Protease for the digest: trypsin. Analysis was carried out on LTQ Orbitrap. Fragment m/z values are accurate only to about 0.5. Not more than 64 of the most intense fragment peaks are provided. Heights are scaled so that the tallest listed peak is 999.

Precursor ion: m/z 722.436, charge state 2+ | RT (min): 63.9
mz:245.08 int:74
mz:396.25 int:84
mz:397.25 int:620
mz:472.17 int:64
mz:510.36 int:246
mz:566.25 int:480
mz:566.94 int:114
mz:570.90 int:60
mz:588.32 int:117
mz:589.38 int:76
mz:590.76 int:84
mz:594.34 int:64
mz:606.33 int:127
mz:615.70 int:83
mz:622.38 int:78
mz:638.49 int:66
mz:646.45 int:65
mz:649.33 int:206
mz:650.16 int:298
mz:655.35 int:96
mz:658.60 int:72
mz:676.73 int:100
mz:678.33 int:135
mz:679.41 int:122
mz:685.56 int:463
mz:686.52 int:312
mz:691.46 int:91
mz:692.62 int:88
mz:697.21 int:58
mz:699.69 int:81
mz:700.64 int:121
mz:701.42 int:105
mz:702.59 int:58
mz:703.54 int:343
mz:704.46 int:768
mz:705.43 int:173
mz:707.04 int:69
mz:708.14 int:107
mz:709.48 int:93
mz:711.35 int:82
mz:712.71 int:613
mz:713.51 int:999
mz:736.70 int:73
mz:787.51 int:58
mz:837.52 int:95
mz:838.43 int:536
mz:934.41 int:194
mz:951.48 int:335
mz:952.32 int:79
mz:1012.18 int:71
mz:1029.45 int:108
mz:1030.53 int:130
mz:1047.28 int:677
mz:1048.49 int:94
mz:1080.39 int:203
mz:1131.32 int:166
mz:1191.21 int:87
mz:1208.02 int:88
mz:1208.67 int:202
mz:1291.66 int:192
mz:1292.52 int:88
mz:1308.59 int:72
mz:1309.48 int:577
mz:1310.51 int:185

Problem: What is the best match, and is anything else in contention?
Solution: K[Label:13C(6)]TQEILSQLPFK[Label:13C(6)]
Confidence: 0.99

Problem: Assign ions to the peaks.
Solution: y3 (397.25), y4 (510.36), y5 (638.49), y7 (838.43), y8 (951.48), y9 (1080.39), y10 (1208.67), y11 (1309.48), y11²⁺ (655.35), b5 (606.33), b8 (934.41), b11 (1291.66), b5-H2O (588.32), b9-H2O (1029.45), b9-NH3 (1030.53), precursor-H2O²⁺ (713.51), y8 isotope (952.32), b11 isotope (1292.52), y11 isotope (1310.51)

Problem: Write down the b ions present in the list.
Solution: b5, b8 and b11.